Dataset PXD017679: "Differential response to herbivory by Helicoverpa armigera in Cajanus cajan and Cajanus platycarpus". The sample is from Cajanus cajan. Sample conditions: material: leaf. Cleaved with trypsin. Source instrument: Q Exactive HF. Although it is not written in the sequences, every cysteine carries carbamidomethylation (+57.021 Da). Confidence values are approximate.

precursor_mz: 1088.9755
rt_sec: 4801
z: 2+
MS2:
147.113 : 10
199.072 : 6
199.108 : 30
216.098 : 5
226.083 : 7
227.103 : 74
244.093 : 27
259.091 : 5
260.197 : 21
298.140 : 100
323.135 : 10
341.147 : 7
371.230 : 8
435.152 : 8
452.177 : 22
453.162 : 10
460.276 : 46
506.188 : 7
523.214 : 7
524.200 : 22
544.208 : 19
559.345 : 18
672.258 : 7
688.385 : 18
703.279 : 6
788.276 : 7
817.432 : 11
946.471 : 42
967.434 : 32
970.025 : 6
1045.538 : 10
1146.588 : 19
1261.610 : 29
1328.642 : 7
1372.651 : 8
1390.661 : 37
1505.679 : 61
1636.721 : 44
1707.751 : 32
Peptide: ENPEAMDEDTVEEEVAEIK
Est. probability: 99%
Monoisotopic mass: 2175.9365 Da
Mass error: -0.0 ppm
Matched intensity: 94%
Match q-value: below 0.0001
Organism: Cajanus cajan
Order taken from the database: E1-N2, A16-E17
What each peak is:
  298.140 internal-PEA
  227.103 internal-PE
  1505.679 y_13
  460.276 y_4
  1636.721 y_14
  946.471 y_8
  1390.661 y_12
  967.434 y_17²⁺
  1707.751 y_15
  199.108 internal-PE-CO
  1261.610 y_11
  244.093 b_2
  524.200 b_5-NH3
  452.177 b_4-H2O
  260.197 y_2
  1146.588 y_10
  544.208 internal-PEAMD
  559.345 y_5
  688.385 y_6
  817.432 y_7
  1045.538 y_9
  453.162 b_4-NH3
  147.113 y_1
  323.135 b_3-H2O
  371.230 y_3-H2O
  1372.651 y_12-H2O
  672.258 b_6
  341.147 b_3
  523.214 b_5-H2O
  226.083 b_2-H2O
  259.091 internal-EE
  216.098 a_2